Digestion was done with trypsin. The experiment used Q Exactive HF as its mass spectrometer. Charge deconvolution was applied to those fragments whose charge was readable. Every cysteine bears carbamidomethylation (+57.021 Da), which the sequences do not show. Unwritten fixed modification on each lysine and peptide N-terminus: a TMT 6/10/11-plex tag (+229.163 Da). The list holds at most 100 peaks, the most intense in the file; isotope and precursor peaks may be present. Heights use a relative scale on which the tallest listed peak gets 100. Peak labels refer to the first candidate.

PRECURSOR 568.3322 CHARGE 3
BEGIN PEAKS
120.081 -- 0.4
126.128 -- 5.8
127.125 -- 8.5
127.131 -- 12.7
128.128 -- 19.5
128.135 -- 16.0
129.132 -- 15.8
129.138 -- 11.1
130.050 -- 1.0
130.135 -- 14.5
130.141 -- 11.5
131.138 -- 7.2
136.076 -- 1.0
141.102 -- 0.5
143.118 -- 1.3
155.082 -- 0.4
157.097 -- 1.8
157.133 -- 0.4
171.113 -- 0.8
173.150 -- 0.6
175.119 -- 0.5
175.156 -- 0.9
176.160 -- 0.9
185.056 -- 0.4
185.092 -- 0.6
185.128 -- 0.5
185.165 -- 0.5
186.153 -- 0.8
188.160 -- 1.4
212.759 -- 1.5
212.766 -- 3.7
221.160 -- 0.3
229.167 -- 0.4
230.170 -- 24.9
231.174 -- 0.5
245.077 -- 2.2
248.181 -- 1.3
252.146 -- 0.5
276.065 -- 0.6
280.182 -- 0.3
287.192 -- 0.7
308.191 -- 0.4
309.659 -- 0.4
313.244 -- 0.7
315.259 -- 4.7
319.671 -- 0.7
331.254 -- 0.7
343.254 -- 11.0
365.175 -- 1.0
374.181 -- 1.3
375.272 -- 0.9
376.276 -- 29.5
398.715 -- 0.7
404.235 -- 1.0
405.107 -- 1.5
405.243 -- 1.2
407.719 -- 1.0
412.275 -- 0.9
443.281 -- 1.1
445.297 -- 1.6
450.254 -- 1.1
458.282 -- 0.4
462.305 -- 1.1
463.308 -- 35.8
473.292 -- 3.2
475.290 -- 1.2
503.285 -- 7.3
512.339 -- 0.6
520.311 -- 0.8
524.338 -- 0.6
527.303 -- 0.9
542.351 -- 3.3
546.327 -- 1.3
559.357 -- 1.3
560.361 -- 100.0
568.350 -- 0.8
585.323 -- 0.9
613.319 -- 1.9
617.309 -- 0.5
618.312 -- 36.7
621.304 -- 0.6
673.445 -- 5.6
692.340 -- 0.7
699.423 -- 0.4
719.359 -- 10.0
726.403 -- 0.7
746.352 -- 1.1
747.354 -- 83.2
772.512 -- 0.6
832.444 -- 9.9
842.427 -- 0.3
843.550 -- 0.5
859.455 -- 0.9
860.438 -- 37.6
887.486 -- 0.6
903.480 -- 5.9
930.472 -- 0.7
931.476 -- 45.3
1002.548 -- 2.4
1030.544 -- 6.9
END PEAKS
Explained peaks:
y_1 +K: 376.28
y_2 +S: 463.31
y_3 +P: 560.36
y_4 +I: 673.45
y_5 +V: 772.51
y_6 +A: 843.55
b_1 +I: 343.25
b_2 +C: 503.29
b_3 +D: 618.31
b_4 +E: 747.35
b_5 +I: 860.44
b_6 +A: 931.48
b_7 +V: 1030.54
y_2-H2O: 445.30
y_3-H2O: 542.35
b_5-H2O: 842.43
a_1: 315.26
a_2: 475.29
a_4: 719.36
a_5: 832.44
a_6: 903.48
a_7: 1002.55
internal AV-CO: 143.12
internal PS-CO: 157.10
internal IA-CO: 157.13
internal AV: 171.11
internal PS: 185.09
internal IA: 185.13
internal DE: 245.08
internal CD: 276.07
internal CDE: 405.11
whole tag: 230.17
tag reporter: 126.13
tag reporter: 127.13
tag reporter: 127.13
tag reporter: 128.13
tag reporter: 128.14
tag reporter: 129.13
tag reporter: 129.14
tag reporter: 130.14
tag reporter: 130.14
tag reporter: 131.14
whole tag isotope: 231.17
Peptide: ICDEIAVIPSK 0.99
Modified residues: only the fixed ones; Elemental formula: C70[13C]8H133N15[15N]2O22S; Calculated mass: 1701.9741 Da; Explained intensity: 92%; Bond coverage: 10 of 10; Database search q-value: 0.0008; Observed mass: 1701.975 Da